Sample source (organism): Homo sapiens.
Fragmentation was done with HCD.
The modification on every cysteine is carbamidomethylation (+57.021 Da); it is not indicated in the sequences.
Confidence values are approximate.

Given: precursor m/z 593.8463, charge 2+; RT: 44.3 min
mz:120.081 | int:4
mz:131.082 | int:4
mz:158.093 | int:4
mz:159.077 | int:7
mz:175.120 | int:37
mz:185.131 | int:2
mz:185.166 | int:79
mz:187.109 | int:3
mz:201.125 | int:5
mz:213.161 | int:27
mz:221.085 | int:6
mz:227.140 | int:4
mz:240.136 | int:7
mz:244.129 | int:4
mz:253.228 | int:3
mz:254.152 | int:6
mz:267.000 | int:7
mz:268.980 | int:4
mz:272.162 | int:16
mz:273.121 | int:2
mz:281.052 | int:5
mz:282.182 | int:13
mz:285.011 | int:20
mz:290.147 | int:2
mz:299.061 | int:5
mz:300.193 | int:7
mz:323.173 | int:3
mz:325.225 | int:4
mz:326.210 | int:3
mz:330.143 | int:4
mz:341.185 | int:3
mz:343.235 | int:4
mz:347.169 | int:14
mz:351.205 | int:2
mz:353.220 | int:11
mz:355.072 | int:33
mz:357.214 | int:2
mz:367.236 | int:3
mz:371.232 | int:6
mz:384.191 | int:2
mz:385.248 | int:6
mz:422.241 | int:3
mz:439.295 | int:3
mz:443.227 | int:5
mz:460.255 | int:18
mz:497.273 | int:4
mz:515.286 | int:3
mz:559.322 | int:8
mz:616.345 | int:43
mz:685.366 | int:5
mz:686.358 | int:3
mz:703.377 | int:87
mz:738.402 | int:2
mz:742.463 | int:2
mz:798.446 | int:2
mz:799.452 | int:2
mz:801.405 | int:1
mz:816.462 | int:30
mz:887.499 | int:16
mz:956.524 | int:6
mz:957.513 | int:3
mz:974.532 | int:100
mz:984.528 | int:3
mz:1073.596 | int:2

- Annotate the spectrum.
  internal SA-CO 131.082, y1-NH3 158.093, internal SA 159.077, y1 175.120, internal AL 185.131, a2 185.166, internal VS 187.109, internal LS 201.125, b2 213.161, internal SGV 244.129, internal SAL-H2O 254.152, internal SAL 272.162, y2-NH3 273.121, b3-H2O 282.182, y2 290.147, b3 300.193, y3-NH3 330.143, a4 343.235, y3 347.169, b4-H2O 353.220, internal LSGV 357.214, b4 371.232, y4-NH3 443.227, y4 460.255, y5 559.322, y6 616.345, y7-H2O 685.366, y7 703.377, y8-H2O 798.446, y8-H2O 13C 799.452, y8 816.462, y9 887.499, y10-H2O 956.524, y10-NH3 957.513, y10 974.532, y11 1073.596

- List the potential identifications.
  LVSALSGVLGDR
How sure: firm

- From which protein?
  Coiled-coil domain-containing protein 107 (CCDC107, Q8WV48), residues 15 to 26.